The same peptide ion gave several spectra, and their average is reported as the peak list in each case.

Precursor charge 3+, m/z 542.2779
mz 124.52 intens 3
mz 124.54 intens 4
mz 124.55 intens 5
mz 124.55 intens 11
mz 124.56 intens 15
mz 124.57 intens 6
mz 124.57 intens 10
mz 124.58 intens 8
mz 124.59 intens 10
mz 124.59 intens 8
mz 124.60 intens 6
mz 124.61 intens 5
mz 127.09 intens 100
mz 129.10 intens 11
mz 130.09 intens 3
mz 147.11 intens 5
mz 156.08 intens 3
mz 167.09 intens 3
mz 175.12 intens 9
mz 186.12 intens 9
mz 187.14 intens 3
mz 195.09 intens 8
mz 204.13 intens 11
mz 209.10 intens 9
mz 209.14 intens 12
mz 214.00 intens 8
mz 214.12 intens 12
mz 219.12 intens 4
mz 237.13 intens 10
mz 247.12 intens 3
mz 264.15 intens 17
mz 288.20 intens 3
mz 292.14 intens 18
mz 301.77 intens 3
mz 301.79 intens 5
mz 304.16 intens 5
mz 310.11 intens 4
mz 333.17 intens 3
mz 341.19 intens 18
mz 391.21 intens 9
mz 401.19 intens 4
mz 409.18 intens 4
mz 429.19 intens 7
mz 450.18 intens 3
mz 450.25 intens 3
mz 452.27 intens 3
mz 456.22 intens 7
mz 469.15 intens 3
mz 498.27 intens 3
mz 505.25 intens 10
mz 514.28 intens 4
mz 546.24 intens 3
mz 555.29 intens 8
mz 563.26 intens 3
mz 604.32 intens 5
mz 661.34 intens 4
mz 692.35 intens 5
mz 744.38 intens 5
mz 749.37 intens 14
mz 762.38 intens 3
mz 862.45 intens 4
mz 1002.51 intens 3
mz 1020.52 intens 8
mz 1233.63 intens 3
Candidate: (+58.01)-PHVNVGTIGHVDHGK (confidence 0.99)
Modified residues: carboxymethylation on the N-terminus; Formula: C70H109N23O22; Intensity explained: 21%; Bond coverage: 10 of 14; Residues the ladder does not order: P1-V3, N4-V5, G6-T7
Peak annotations: y3 (341.19), y7 (749.37), y1-H2O (129.10), y2 (204.13), y2-H2O (186.12), y10 (1020.52), y5 (555.29), y4 (456.22), y1 (147.11), y6 (692.35), y8 (862.45), y12 (1233.63), y1-NH3 (130.09), y10-H2O (1002.51)

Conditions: The sample originates from Escherichia coli. The fragmentation method was HCD.